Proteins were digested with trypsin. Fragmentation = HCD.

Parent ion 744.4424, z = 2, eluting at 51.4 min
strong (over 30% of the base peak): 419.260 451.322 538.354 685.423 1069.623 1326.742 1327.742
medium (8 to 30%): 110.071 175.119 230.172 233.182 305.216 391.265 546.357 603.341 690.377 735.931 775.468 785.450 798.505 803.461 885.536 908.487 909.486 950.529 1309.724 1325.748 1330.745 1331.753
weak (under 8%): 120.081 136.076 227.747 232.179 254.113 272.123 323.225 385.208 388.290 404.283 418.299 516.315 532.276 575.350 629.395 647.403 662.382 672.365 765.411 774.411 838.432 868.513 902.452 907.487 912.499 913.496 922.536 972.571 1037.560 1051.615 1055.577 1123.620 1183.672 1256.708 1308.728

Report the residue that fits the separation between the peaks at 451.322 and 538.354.
For a gap of 87.032, the match is serine (S), with residue mass 87.032.

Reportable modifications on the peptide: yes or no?
Yes. The peptide carries the following: a TMTpro tag on the N-terminus and a TMTpro tag on K8.

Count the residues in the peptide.
Peptide length = 8 residues.

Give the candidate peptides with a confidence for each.
[TMTpro]-NPSSLFSK[TMTpro] 99%

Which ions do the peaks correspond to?
451.322 = y1 | 538.354 = y2 | 685.423 = y3 | 798.505 = y4 | 885.536 = y5 | 972.571 = y6 | 1069.623 = y7 | 419.260 = b1 | 516.315 = b2 | 603.341 = b3 | 690.377 = b4 | 803.461 = b5 | 950.529 = b6 | 1037.560 = b7 | 868.513 = y5-17 | 1051.615 = y7-18 | 672.365 = b4-18 | 785.450 = b5-18 | 391.265 = a1 | 575.350 = a3 | 662.382 = a4 | 775.468 = a5 | 922.536 = a6 | 735.931 = p-17(2+) | 254.113 = int(PSS-18) | 272.123 = int(PSS) | 385.208 = int(PSSL) | 532.276 = int(PSSLF) | 120.081 = imm(F) | 305.216 = cleaved tag

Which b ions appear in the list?
b1, b2, b3, b4, b5, b6 and b7.

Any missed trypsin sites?
No.